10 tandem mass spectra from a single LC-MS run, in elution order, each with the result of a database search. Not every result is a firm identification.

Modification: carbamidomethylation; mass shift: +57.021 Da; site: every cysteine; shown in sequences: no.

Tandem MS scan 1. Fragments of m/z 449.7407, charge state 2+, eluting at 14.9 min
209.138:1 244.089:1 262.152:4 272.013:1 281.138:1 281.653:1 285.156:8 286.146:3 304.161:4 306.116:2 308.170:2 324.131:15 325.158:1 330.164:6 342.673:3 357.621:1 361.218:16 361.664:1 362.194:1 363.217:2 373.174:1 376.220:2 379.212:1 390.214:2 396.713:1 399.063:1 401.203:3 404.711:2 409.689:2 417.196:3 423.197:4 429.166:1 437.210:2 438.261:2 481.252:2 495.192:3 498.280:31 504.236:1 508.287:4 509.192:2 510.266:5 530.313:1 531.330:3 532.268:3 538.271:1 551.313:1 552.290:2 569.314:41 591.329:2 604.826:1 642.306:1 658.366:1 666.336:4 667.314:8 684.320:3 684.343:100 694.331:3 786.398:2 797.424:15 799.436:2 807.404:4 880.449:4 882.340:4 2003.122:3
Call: TLDAHVSR 99%
Organism: Caulobacter vibrioides
Residues the ladder does not order: S7-R8
Peak labels: y6 (684.34); y5 (569.31); y4 (498.28); y3 (361.22); y7 (797.42); int DAH (324.13); y6-NH3 (667.31); b3 (330.16); a5 (510.27); int DAHV (423.20); y2 (262.15); y6-H2O (666.34); y6++ (342.67); b4 (401.20); y4-NH3 (481.25); int AHV (308.17); y5-NH3 (552.29); y7-H2O++ (390.21); y5-H2O (551.31); b5 (538.27)

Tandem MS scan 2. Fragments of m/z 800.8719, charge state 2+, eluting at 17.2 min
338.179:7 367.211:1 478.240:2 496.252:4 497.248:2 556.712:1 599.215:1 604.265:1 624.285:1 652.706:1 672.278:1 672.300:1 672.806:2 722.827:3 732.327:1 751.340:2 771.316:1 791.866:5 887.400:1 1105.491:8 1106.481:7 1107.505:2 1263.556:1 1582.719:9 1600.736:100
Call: VGTHTPNGGTPEDYR 90%
Organism: Caulobacter vibrioides
Residues the ladder does not order: H4-T5, P6-D13, Y14-R15
Peak labels: precursor (1600.74); y10 (1105.49); y2 (338.18); precursor-H2O++ (791.87); b5 (496.25); y13++ (722.83); b5-H2O (478.24); y12++ isotope (672.81); y14++ (751.34); b13 (1263.56); y12++ (672.30)

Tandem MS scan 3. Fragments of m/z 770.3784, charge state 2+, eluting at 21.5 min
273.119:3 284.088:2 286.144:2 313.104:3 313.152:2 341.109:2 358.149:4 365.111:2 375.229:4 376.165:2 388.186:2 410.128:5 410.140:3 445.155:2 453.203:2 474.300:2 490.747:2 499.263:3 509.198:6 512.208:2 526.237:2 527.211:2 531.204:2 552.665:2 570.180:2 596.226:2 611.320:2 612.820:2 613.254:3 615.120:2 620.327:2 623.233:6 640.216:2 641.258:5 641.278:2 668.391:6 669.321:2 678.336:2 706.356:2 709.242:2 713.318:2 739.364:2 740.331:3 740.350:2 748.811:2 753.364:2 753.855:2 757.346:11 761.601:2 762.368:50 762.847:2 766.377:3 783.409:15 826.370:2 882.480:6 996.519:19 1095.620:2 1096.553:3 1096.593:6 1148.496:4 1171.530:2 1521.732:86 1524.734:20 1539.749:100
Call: QGDGSVNVDGHVTVR 99%
Organism: Caulobacter vibrioides
Residues the ladder does not order: G2-D3, G4-V6, G10-H11, T13-R15
Peak labels: precursor (1539.75); y9 (996.52); y7 (783.41); b8 (757.35); y8 (882.48); y6 (668.39); b7-NH3 (641.26); b12-NH3 (1148.50); y3 (375.23); y7-NH3 (766.38); b8-NH3 (740.33); a3 (273.12); y14++ (706.36); y13-NH3++ (669.32); b4-NH3 (341.11); b6-NH3 (527.21); y12-H2O++ (611.32); b3-NH3 (284.09); y4 (474.30); y12++ (620.33)

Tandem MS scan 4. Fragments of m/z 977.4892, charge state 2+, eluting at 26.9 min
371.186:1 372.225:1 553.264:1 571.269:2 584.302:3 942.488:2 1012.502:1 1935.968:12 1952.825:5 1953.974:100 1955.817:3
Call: EAQELAEQLKTEPDGPAK 60%
Peak labels: precursor (1953.97); y6 (584.30); y9 (942.49); b5 (571.27); b5-H2O (553.26); y4 (372.23); b9 (1012.50)

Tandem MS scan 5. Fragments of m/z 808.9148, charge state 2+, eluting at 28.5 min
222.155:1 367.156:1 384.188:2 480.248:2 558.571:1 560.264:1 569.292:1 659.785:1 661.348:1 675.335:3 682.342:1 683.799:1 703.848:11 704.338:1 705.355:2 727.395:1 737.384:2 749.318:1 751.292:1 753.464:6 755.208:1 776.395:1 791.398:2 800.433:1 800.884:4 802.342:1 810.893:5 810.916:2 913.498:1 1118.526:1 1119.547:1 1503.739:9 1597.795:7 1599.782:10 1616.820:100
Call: LPGPDSHCPALTPVR 90%
Organism: Caulobacter vibrioides
Residues the ladder does not order: P4-D5, S6-H7, P9-R15
Peak labels: precursor (1616.82); y13++ (703.85); y14 (1503.74); y7 (753.46); y12++ (675.34); b5 (480.25); b7 (704.34); y8 (913.50); y10++ (569.29)

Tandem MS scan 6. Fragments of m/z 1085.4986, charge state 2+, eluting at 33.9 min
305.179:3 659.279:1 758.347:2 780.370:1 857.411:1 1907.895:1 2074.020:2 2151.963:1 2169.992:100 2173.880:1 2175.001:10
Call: FDASTHVVEQFEATSTDGTK 90%
Organism: Caulobacter vibrioides
Residues the ladder does not order: F1-D2, A3-H6, E9-E12, A13-D17, G18-K20
Peak labels: precursor (2169.99); y3 (305.18); b7 (758.35); b8 (857.41); y18 (1907.90); y8 (780.37); b6 (659.28)

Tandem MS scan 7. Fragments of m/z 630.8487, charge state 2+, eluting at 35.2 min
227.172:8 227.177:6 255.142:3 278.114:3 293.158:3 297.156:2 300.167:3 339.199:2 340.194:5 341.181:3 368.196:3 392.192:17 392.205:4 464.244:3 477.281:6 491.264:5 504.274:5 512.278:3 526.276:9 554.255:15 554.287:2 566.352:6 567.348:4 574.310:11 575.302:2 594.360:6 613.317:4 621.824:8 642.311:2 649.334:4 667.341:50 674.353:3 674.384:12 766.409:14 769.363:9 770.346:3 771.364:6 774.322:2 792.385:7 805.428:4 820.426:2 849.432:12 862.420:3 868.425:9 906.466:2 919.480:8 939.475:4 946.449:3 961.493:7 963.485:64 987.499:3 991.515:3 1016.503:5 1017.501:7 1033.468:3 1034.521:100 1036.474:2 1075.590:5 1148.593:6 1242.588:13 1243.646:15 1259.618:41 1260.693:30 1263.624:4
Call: LLANRLGSGGM[+15.9949]R 90%
Organism: Caulobacter vibrioides
Residues the ladder does not order: R5-R12
Peak labels: y10 (1034.52); y9 (963.49); precursor (1260.69); y8 (849.43); y11++ (574.31); y10-NH3 (1017.50); b2 (227.18); y10-H2O (1016.50); y9-NH3 (946.45)

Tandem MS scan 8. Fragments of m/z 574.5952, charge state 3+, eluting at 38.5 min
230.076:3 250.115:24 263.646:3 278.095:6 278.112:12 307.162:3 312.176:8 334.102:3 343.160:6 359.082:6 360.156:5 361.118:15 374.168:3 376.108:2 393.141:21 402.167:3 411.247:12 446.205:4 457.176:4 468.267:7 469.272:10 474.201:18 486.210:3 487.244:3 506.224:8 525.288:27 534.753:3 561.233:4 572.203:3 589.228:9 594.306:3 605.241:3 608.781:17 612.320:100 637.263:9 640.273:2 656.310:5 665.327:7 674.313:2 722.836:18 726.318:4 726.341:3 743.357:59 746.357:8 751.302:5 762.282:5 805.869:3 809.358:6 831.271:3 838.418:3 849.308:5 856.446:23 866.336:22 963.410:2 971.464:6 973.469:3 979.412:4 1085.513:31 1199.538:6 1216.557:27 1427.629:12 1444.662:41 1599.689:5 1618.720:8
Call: NYDIMNDLMSGGVHR 99%
Organism: Caulobacter vibrioides
Residues the ladder does not order: N1-Y2, H14-R15
Peak labels: y6 (612.32); y7 (743.36); y13 (1444.66); y10 (1085.51); y5 (525.29); y11 (1216.56); a2 (250.12); y8 (856.45); b7 (866.34); b3 (393.14); int DIMN (474.20); y13++ (722.84); y11++ (608.78); int MND (361.12); y3 (411.25); b2 (278.11); y13-NH3 (1427.63); b5 (637.26); y2 (312.18); b4 (506.22); y4 (468.27); y12++ (665.33); y9 (971.46); y11-NH3 (1199.54); int NDL (343.16); int DIM (360.16); y12-H2O++ (656.31); b7-NH3 (849.31); b6 (751.30); b8 (979.41); y10-NH3++ (534.75); y6-H2O (594.31); y7-NH3 (726.34); int ND (230.08); b3-NH3 (376.11)

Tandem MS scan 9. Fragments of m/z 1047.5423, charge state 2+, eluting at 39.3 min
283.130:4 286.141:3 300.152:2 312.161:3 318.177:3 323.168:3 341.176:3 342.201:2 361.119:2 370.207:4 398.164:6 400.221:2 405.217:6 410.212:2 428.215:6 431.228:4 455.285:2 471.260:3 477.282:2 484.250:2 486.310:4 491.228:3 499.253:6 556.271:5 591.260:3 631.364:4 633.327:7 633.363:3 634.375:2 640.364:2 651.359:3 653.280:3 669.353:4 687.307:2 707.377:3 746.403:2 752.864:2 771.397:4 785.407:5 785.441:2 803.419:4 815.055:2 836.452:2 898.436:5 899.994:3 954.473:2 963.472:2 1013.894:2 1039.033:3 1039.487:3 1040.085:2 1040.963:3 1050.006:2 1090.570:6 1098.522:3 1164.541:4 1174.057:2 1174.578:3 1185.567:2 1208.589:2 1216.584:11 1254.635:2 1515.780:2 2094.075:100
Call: DLAQAGLTAYCPSLFGKPGK 90%
Organism: Caulobacter vibrioides
Residues the ladder does not order: D1-A3, T8-Y10, P12-L14, G16-K20
Peak labels: precursor (2094.08); b5 (499.25); y10 (1090.57); b4 (428.22); b6 (556.27); b7 (669.35); b11 (1164.54); y5 (486.31); precursor-NH3++ (1039.03); y6 (633.36); a4 (400.22); b3 (300.15)

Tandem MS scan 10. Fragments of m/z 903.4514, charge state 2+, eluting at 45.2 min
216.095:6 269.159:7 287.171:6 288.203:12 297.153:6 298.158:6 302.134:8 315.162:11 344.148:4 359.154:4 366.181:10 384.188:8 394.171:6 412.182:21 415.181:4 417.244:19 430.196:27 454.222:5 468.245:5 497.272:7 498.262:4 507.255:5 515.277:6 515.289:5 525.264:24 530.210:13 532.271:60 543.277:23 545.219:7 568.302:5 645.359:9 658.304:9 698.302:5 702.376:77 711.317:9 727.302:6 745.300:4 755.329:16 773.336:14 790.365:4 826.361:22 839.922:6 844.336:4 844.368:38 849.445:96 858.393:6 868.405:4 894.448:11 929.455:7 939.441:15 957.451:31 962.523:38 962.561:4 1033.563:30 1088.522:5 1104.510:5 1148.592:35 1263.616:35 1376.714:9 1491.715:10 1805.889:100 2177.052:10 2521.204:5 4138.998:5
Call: AGSVDLDDAIFGIDEIR 99%
Organism: Caulobacter vibrioides
Residues the ladder does not order: A1-S3, I16-R17
Peak labels: precursor (1805.89); y7 (849.45); y6 (702.38); y4 (532.27); y8 (962.52); b9 (844.37); y10 (1148.59); y11 (1263.62); b10 (957.45); y9 (1033.56); b5 (430.20); b6-H2O (525.26); b6 (543.28); b9-H2O (826.36); b5-H2O (412.18); y3 (417.24); b8-H2O (755.33); b10-H2O (939.44); b8 (773.34); y2 (288.20); precursor-H2O++ (894.45); b4 (315.16); y13 (1491.72); y12 (1376.71); y5 (645.36); b7 (658.30); int SVD (302.13); a10 (929.46); b3 (216.10); a4 (287.17); b4-H2O (297.15); b11 (1104.51); int LDDA (415.18); int GSVD (359.15)

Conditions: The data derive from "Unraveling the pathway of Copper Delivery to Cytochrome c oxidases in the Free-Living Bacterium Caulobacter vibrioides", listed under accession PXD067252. Sample organism: Caulobacter vibrioides NA1000. Proteins were subjected to digestion with trypsin. Mass spectrometer used: timsTOF Pro.